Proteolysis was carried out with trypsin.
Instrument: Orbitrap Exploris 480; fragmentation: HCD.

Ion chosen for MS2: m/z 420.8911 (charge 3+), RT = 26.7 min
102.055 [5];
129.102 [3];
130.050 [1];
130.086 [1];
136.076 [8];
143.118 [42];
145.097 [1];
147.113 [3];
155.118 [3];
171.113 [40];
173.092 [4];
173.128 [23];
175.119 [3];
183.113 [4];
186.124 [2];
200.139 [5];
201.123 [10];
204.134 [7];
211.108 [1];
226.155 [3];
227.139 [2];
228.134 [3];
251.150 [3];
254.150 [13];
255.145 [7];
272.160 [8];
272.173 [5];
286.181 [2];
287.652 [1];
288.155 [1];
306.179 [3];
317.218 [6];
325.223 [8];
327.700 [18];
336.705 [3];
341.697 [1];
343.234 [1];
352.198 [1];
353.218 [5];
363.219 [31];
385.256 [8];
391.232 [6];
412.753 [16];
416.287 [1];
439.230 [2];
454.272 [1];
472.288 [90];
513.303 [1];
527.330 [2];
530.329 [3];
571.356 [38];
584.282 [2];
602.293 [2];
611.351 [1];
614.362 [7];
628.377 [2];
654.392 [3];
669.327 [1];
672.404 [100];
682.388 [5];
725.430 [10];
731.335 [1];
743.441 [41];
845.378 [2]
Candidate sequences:
#1 IHTSYENVLGK: 0.90
Modified residues: none
Chemical formula: C56H89N15O18
Calculated mass: 1259.6510 Da
Precursor mass error: +0.4 ppm
Matched intensity: 8%
Residues the ladder does not order: I1-H2
What each peak is: 102.055: E immonium | 129.102: y(1)-H2O | 130.086: y(1)-NH3 | 136.076: Y immonium | 147.113: y(1) | 186.124: y(2)-H2O | 204.134: y(2) | 251.150: b(2) | 317.218: y(3) | 352.198: b(3) | 416.287: y(4) | 439.230: b(4) | 513.303: y(5)-NH3 | 530.329: y(5) | 584.282: b(5)-H2O | 602.293: b(5) | 731.335: b(6) | 845.378: b(7)